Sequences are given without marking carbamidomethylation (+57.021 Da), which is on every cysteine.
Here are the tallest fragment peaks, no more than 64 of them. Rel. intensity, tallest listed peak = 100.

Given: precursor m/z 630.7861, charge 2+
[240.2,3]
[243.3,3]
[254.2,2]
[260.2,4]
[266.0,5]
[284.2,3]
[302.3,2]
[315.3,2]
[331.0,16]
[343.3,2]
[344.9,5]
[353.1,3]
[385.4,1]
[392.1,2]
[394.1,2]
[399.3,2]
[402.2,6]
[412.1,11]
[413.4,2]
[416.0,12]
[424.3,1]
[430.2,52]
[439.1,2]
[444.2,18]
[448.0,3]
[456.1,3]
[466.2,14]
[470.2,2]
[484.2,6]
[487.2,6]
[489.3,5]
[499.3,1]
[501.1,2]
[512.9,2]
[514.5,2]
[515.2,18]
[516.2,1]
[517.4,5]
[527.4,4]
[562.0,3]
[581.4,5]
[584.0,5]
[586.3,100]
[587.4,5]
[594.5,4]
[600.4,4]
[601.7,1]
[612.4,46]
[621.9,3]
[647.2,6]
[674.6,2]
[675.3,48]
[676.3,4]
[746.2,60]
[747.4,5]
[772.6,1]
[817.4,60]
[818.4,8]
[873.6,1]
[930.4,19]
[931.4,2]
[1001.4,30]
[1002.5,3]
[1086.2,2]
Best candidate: VCAIACPPGCR, 99%
Modifications: only the fixed ones
Monoisotopic mass: 1259.5573 Da
Precursor error: +0.3 ppm
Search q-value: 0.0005
Precursor neutral mass: 1259.558 Da
Residues whose order the peaks leave open: G9-C10
Explained peaks: 586.3 -> y5; 746.2 -> y6; 817.4 -> y7; 675.3 -> b6; 1001.4 -> y9; 930.4 -> y8; 515.2 -> b5; 444.2 -> b4; 331.0 -> b3; 466.2 -> y8^2+; 416.0 -> a4; 818.4 -> y7 isotope; 647.2 -> a6; 747.4 -> y6 isotope; 581.4 -> y10^2+; 587.4 -> y5 isotope; 489.3 -> y4; 260.2 -> b2; 676.3 -> b6 isotope; 1002.5 -> y9 isotope; 621.9 -> precursor-18^2+; 1086.2 -> b10; 931.4 -> y8 isotope; 392.1 -> y3; 516.2 -> b5 isotope

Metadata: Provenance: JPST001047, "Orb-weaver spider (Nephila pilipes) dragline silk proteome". The sample comes from Nephila pilipes. Sample conditions: material: dragline silk. Enzyme: trypsin. Spectra were acquired on LTQ Orbitrap. Low-resolution MS/MS; allow 0.5 m/z on fragment masses.